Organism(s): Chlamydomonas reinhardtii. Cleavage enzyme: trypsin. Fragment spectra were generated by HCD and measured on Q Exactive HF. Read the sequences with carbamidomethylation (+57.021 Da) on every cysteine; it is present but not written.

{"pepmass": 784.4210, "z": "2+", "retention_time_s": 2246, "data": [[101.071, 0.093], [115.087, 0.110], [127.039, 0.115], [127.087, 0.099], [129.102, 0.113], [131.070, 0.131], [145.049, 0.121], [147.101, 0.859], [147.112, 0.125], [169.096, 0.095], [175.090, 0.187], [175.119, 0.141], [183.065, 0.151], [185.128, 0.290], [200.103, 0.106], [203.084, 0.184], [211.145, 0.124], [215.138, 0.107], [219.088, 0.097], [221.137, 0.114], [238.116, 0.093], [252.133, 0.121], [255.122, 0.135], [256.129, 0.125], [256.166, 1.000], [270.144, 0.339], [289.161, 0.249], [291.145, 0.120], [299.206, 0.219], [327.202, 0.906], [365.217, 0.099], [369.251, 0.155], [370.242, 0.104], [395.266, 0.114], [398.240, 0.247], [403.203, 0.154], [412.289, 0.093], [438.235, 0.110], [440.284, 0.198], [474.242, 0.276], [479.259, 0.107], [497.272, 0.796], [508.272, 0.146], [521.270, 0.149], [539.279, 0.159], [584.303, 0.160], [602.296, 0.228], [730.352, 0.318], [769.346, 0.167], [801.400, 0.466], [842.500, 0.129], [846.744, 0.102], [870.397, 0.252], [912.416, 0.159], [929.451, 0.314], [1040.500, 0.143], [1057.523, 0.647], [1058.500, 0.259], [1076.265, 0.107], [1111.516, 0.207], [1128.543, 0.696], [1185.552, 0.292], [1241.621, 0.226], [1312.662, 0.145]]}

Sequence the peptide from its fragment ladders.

Converting the precursor at m/z 784.4210 (2+) to neutral mass gives 1566.827 Da.

Series: y; read from: C-terminus; start: water plus a proton (19.018):
y1 175.119: +156.101 = R
y2 289.161: +114.042 = N
y3 403.203: +114.042 = N
y4 474.242: +71.039 = A
y5 602.296: +128.054 = Q
y6 730.352: +128.056 = Q
y7 801.400: +71.048 = A
y8 929.451: +128.051 = Q
y9 1057.523: +128.072 = Q
y10 1128.543: +71.020 = A
y11 1241.621: +113.078 = L/I
y12 1312.662: +71.041 = A
Difference between MH+ and the last y ion: 255.17 = perhaps R + V (order unknown)

b ladder, starting at 1.007 for a proton, read from the N-terminus:
b? 256.166: +255.159 = perhaps R + V (order unknown)
b? 327.202: +71.036 = A
b? 440.284: +113.082 = L/I

Sequence with mass gaps: (255.159 Da)ALAQQAQQANNR. Read L as L or I.

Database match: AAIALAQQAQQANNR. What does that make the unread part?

- AAI: calculated 255.158, observed 255.159
The whole peptide comes to 1566.823 Da, against 1566.827 measured.

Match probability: 99%
What each peak is: 101.07 (imm(Q)), 115.09 (a2), 175.12 (y1), 185.13 (int(AI)), 200.10 (int(AQ)), 256.17 (b3), 289.16 (y2), 299.21 (a4), 327.20 (b4), 369.25 (int(AIAL)), 403.20 (y3), 412.29 (a5), 440.28 (b5), 474.24 (y4), 602.30 (y5), 730.35 (y6), 801.40 (y7), 912.42 (y8-NH3), 929.45 (y8), 1040.50 (y9-NH3), 1057.52 (y9), 1111.52 (y10-NH3), 1128.54 (y10), 1241.62 (y11), 1312.66 (y12)